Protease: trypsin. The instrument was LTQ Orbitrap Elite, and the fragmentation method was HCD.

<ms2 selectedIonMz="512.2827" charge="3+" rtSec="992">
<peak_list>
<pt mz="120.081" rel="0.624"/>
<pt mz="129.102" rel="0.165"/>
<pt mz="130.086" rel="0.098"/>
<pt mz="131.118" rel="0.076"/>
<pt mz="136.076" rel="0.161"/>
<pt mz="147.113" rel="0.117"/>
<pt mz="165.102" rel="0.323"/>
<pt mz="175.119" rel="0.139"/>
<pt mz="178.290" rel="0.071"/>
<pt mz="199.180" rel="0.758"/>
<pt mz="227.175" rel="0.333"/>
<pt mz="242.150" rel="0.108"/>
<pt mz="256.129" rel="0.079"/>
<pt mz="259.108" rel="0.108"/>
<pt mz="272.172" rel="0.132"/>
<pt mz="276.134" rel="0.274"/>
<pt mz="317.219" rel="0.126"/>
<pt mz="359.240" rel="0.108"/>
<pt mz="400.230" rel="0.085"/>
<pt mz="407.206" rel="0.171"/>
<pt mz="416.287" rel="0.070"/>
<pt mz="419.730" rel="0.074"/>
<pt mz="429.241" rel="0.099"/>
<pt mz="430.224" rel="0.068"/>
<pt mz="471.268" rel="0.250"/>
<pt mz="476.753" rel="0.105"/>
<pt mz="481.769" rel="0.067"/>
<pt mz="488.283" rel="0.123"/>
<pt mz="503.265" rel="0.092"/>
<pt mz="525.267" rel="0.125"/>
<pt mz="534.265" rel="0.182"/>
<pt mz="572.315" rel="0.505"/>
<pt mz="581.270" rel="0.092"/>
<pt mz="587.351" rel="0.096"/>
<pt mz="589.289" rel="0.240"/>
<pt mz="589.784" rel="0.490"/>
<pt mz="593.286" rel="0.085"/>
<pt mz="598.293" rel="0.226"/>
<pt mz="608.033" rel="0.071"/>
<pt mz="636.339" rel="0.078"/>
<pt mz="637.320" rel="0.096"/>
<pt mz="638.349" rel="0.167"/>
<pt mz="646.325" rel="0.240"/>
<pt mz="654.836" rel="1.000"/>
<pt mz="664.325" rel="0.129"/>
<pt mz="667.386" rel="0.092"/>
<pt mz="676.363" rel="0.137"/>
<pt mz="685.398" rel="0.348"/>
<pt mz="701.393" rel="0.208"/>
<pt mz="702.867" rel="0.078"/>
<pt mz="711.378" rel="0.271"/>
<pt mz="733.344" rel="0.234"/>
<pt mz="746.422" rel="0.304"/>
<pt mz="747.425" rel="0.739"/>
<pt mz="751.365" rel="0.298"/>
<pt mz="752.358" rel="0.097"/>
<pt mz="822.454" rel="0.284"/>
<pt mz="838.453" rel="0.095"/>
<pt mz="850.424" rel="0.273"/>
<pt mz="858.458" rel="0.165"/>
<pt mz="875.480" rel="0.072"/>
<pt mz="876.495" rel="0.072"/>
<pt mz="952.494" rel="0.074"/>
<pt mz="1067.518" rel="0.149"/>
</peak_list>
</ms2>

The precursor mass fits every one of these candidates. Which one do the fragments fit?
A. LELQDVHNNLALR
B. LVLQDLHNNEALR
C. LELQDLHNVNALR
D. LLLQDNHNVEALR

Selected: D, LLLQDNHNVEALR.

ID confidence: 99%
Fragment ions: 175.12 = y1, 359.24 = y3, 488.28 = y4, 587.35 = y5, 701.39 = y6, 838.45 = y7, 419.73 = y7++, 952.49 = y8, 476.75 = y8++, 1067.52 = y9, 534.27 = y9++, 598.29 = y10++, 654.84 = y11++, 711.38 = y12++, 227.18 = b2, 589.29 = y10-H2O++, 589.78 = y10-NH3++, 646.33 = y11-NH3++, 702.87 = y12-NH3++, 199.18 = a2
Looks chimeric with: RC(cam)LYASVLTAQPR/3 at m/z 512.28, with 272.17 = y2, 400.23 = y3, 430.22 = b3, 471.27 = y4, 572.32 = y5, 593.29 = b4, 664.33 = b5, 685.40 = y6, 850.42 = b7